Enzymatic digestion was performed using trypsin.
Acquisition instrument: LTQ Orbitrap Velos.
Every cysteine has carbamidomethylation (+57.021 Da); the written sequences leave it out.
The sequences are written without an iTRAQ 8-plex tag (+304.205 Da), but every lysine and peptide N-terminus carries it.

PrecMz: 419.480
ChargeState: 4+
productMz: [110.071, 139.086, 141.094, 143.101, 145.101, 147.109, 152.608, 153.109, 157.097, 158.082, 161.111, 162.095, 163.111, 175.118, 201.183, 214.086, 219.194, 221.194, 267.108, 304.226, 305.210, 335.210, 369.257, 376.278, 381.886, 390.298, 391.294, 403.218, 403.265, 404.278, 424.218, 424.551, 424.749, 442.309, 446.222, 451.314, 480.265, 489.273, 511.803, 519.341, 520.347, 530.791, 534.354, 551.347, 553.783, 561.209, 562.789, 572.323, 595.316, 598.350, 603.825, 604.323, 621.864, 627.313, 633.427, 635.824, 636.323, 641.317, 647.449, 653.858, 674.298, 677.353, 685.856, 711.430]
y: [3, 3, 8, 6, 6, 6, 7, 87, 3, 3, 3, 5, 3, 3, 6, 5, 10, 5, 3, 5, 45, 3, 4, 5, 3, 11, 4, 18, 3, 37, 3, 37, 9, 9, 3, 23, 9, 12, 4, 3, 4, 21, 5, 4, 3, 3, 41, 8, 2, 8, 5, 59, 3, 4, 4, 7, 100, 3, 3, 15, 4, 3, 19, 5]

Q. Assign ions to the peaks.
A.
110.07,imm H
305.21,cleaved tag
404.28,b1
424.55,y7+++
424.75,y4++
451.31,y1
480.27,y5-H2O++
489.27,y5++
530.79,y6-CH4SO++
534.35,y2-CH4SO
551.35,b2
553.78,y6-H2O++
561.21,int FM(+15.99)EH
562.79,y6++
598.35,y2
604.32,y7-CH4SO++
627.31,y7-H2O++
636.32,y7++
711.43,y3

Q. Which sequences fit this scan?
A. VFM(+15.99)EHLM(+15.99)K
Confidence in the match: 90%